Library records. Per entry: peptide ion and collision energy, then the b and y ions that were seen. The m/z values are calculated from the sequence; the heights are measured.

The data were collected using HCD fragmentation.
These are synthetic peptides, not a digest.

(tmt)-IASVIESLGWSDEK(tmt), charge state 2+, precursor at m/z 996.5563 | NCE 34
(343.254 0.72) (b1)
(376.276 0.47) (y1)
(414.291 0.54) (b2)
(501.323 0.54) (b3)
(505.318 1.00) (y2)
(600.392 0.70) (b4)
(620.345 0.17) (y3)
(707.377 0.36) (y4)
(713.476 0.47) (b5)
(842.518 0.47) (b6)
(893.457 0.18) (y5)
(929.551 0.28) (b7)
(950.478 0.54) (y6)
(1042.635 0.13) (b8)
(1063.562 0.14) (y7)
(1099.656 0.17) (b9)
(1150.594 0.26) (y8)
(1279.637 0.18) (y9)
(1285.735 0.04) (b10)
(1372.767 0.02) (b11)
(1392.721 0.16) (y10)
(1487.794 0.07) (b12)
(1491.789 0.03) (y11)
(1578.821 0.05) (y12)
(1616.837 0.01) (b13)
(1649.858 0.05) (y13)

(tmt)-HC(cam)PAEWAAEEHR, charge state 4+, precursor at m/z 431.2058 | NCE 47
(156.593 0.09) (y2²⁺)
(175.119 0.96) (y1)
(184.118 0.17) (b1²⁺)
(264.134 0.46) (b2²⁺)
(312.178 0.60) (y2)
(312.660 0.15) (b3²⁺)
(321.154 0.02) (y5²⁺)
(348.178 0.25) (b4²⁺)
(367.229 1.00) (b1)
(412.700 0.08) (b5²⁺)
(441.220 0.21) (y3)
(505.739 0.01) (b6²⁺)
(527.260 0.77) (b2)
(570.263 0.16) (y4)
(624.313 0.03) (b3)
(641.300 0.15) (y5)
(695.350 0.09) (b4)
(712.337 0.10) (y6)
(824.392 0.11) (b5)
(898.417 0.01) (y7)

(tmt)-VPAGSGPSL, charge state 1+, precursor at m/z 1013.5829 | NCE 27
(316.187 0.04) (y3)
(329.239 0.39) (b1)
(373.208 0.03) (y4)
(426.291 0.02) (b2)
(460.240 0.02) (y5)
(497.328 0.09) (b3)
(517.262 0.05) (y6)
(554.350 0.06) (b4)
(588.299 0.02) (y7)
(641.382 0.12) (b5)
(685.352 1.00) (y8)
(698.403 0.11) (b6)
(882.488 0.04) (b8)

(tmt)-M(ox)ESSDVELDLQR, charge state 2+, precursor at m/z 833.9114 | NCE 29
(175.119 0.24) (y1)
(303.178 0.02) (y2)
(377.206 0.10) (b1)
(416.262 1.00) (y3)
(506.248 0.11) (b2)
(531.289 0.06) (y4)
(593.280 0.02) (b3)
(644.373 0.25) (y5)
(680.312 0.02) (b4)
(773.415 0.12) (y6)
(795.339 0.34) (b5)
(872.484 0.49) (y7)
(894.408 0.09) (b6)
(987.511 0.04) (y8)
(1023.450 0.17) (b7)
(1074.543 0.05) (y9)
(1136.534 0.06) (b8)
(1161.575 0.18) (y10)
(1251.561 0.44) (b9)
(1290.617 0.13) (y11)
(1364.645 0.05) (b10)
(1492.704 0.08) (b11)

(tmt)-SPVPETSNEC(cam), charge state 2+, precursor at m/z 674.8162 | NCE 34
(179.048 0.33) (y1)
(308.091 0.05) (y2)
(317.202 0.16) (b1)
(414.255 0.03) (b2)
(422.134 0.03) (y3)
(513.323 1.00) (b3)
(610.214 0.02) (y5)
(739.419 0.28) (b5)
(836.309 0.07) (y7)
(840.466 0.11) (b6)
(927.498 0.09) (b7)
(1041.541 0.09) (b8)
(1170.584 0.07) (b9)

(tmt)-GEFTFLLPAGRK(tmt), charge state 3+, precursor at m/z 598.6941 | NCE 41
(266.692 0.02) (y2²⁺)
(287.192 0.11) (b1)
(295.203 0.04) (y3²⁺)
(376.276 0.52) (y1)
(379.248 0.34) (y5²⁺)
(416.234 0.35) (b2)
(435.790 0.11) (y6²⁺)
(492.332 0.06) (y7²⁺)
(563.303 0.24) (b3)
(565.866 0.06) (y8²⁺)
(589.398 0.05) (y3)
(616.390 0.06) (y9²⁺)
(660.435 0.07) (y4)
(664.350 0.74) (b4)
(689.924 0.11) (y10²⁺)
(709.903 0.04) (b11²⁺)
(754.445 0.04) (y11²⁺)
(757.488 0.90) (y5)
(811.419 1.00) (b5)
(870.572 0.18) (y6)
(924.503 0.48) (b6)
(983.656 0.13) (y7)
(1037.587 0.14) (b7)
(1130.725 0.07) (y8)
(1231.772 0.06) (y9)

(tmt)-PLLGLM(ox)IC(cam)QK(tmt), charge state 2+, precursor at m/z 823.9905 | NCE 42
(327.223 0.10) (b1)
(376.276 0.53) (y1)
(440.307 1.00) (b2)
(504.334 0.28) (y2)
(553.391 0.53) (b3)
(610.413 0.58) (b4)
(664.365 0.42) (y3)
(723.497 0.41) (b5)
(777.449 0.18) (y4)
(870.532 0.03) (b6)
(1143.647 0.12) (b8)

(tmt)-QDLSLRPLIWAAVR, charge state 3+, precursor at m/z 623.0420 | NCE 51
(175.119 0.69) (y1)
(274.187 0.06) (y2)
(345.224 0.06) (y3)
(358.229 0.23) (b1)
(416.262 0.11) (y4)
(471.782 0.08) (b6²⁺)
(473.256 1.00) (b2)
(520.309 0.04) (b7²⁺)
(576.851 0.10) (b8²⁺)
(586.340 0.30) (b3)
(602.341 0.16) (y5)
(633.393 0.05) (b9²⁺)
(673.372 0.38) (b4)
(697.935 0.01) (y12²⁺)
(715.425 0.10) (y6)
(726.432 0.02) (b10²⁺)
(786.456 0.09) (b5)
(828.509 0.06) (y7)
(925.562 0.29) (y8)
(1081.663 0.03) (y9)
(1152.694 0.01) (b8)

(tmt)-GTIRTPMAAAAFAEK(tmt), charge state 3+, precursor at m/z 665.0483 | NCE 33
(376.276 0.75) (y1)
(505.318 0.50) (y2)
(564.823 0.50) (b9²⁺)
(576.355 0.75) (y3)
(600.342 0.75) (b10²⁺)
(635.861 1.00) (b11²⁺)
(709.395 0.50) (b12²⁺)
(723.424 0.50) (y4)
(744.913 0.25) (b13²⁺)
(794.461 0.25) (y5)

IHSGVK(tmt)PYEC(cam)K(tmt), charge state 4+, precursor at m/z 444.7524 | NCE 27
(251.150 0.18) (b2)
(268.657 0.13) (y2²⁺)
(316.866 0.06) (b7³⁺)
(333.178 0.01) (y3²⁺)
(338.182 0.02) (b3)
(376.276 0.35) (y1)
(395.204 0.02) (b4)
(414.234 0.03) (b9³⁺)
(426.269 1.00) (b6²⁺)
(463.236 0.11) (y5²⁺)
(474.795 0.13) (b7²⁺)
(494.272 0.03) (b5)
(536.306 0.52) (y2)
(556.327 0.22) (b8²⁺)
(620.848 0.11) (b9²⁺)
(665.349 0.12) (y3)
(828.412 0.02) (y4)

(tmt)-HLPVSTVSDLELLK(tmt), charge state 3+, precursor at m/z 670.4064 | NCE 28
(245.184 0.02) (y2²⁺)
(289.187 0.03) (b3²⁺)
(301.726 0.02) (y3²⁺)
(338.721 0.17) (b4²⁺)
(367.229 0.06) (b1)
(376.276 0.77) (y1)
(382.237 0.05) (b5²⁺)
(422.789 0.02) (y5²⁺)
(432.761 0.15) (b6²⁺)
(480.313 0.29) (b2)
(482.295 0.08) (b7²⁺)
(489.360 0.86) (y2)
(525.811 0.20) (b8²⁺)
(573.353 0.02) (y8²⁺)
(583.324 1.00) (b9²⁺)
(602.444 0.71) (y3)
(639.866 0.28) (b10²⁺)
(676.434 0.19) (b4)
(704.388 0.69) (b11²⁺)
(731.486 0.54) (y4)
(760.930 0.20) (b12²⁺)
(763.466 0.08) (b5)
(765.453 0.01) (y12²⁺)
(817.472 0.02) (b13²⁺)
(844.570 0.13) (y5)
(864.514 0.08) (b6)
(959.597 0.19) (y6)
(963.582 0.09) (b7)
(1046.630 0.22) (y7)
(1050.615 0.03) (b8)
(1145.698 0.02) (y8)
(1165.641 0.08) (b9)
(1278.725 0.02) (b10)
(1407.768 0.02) (b11)

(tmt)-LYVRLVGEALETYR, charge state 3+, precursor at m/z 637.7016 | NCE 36
(175.119 0.98) (y1)
(338.182 0.09) (y2)
(343.254 0.26) (b1)
(381.247 0.45) (b4²⁺)
(437.789 0.08) (b5²⁺)
(439.230 0.44) (y3)
(487.323 0.07) (b6²⁺)
(506.318 0.39) (b2)
(515.834 0.07) (b7²⁺)
(568.273 0.19) (y4)
(580.355 0.42) (b8²⁺)
(605.386 0.16) (b3)
(615.874 0.52) (b9²⁺)
(653.859 0.05) (y11²⁺)
(672.416 0.48) (b10²⁺)
(681.357 0.20) (y5)
(703.394 0.05) (y12²⁺)
(736.937 1.00) (b11²⁺)
(752.394 0.39) (y6)
(784.925 0.27) (y13²⁺)
(787.461 0.43) (b12²⁺)
(868.993 0.21) (b13²⁺)
(881.436 0.11) (y7)
(938.458 0.61) (y8)
(1037.526 0.23) (y9)
(1150.610 0.13) (y10)

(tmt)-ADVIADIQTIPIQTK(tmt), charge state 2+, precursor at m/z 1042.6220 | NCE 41
(301.207 0.12) (b1)
(376.276 0.27) (y1)
(416.234 1.00) (b2)
(477.323 0.27) (y2)
(515.303 0.55) (b3)
(605.382 0.27) (y3)
(628.387 0.43) (b4)
(699.424 0.16) (b5)
(718.466 0.04) (y4)
(814.451 0.94) (b6)
(815.519 0.94) (y5)
(927.535 0.20) (b7)
(1029.651 0.03) (y7)
(1055.593 0.15) (b8)
(1156.641 0.09) (b9)